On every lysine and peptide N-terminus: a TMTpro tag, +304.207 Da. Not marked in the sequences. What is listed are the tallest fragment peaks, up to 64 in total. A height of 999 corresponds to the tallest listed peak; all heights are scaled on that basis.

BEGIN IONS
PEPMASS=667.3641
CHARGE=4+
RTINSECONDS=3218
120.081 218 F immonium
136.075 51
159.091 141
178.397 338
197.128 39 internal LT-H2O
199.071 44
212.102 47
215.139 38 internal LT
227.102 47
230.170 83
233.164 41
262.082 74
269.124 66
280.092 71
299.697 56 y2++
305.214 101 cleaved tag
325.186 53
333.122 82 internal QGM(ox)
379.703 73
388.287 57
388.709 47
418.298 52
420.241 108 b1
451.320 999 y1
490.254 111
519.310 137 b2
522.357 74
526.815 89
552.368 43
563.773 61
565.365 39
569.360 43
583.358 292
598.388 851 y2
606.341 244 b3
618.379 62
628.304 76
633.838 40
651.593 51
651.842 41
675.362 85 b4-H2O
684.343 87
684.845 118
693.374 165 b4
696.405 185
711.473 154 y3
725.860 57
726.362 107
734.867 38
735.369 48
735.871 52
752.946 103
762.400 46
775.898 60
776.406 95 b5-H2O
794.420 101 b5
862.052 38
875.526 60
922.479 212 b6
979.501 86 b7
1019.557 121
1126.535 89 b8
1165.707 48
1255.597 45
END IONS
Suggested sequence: DVSSTQGM(ox)QLTVATSELFK, probability 99%
Modified residues: oxidation on M8
Molecular formula: C103[13C]14H194N24[15N]4O39S
Monoisotopic mass: 2665.4130 Da
Intensity explained: 52%
Measured neutral mass: 2665.427 Da
Order not shown by the fragments: Q9-E16

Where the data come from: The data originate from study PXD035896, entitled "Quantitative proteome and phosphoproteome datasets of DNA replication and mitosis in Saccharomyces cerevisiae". This one is from Saccharomyces cerevisiae. Conditions of this sample: strain: W303; material: cells; genotype: wild type; medium: YEPD (yeast extract, peptone, glucose); method: TMT isobaric labelling. Proteins were cut into peptides with trypsin. Fragmentation technique: HCD.